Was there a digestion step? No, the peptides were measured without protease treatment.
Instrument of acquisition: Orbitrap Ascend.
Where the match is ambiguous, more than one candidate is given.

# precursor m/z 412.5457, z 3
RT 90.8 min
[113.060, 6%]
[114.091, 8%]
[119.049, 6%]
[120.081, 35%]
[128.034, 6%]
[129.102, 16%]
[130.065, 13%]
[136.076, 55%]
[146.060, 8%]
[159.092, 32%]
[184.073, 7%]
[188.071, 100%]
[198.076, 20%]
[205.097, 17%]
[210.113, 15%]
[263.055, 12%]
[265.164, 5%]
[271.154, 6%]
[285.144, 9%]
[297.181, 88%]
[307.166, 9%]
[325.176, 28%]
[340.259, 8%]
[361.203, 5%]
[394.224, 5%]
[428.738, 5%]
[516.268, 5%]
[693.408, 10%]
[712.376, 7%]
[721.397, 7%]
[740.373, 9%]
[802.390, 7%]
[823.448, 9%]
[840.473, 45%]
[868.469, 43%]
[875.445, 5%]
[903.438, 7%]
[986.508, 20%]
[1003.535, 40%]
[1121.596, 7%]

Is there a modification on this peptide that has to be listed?
No modifications to list.

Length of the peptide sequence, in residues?
The peptide has 9 residues.

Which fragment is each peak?
205.097 y1+ +W, 159.092 b3++ +KTS, 721.397 b6+ +RTF, 361.203 b6++, 868.469 b7+ +F, 516.268 b8++ +Y, 693.408 a6+, 840.473 a7+, 120.081 imm F, 136.076 imm Y

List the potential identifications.
KTSRTFFYW
Chance of being right: 98%

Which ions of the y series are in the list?
y1.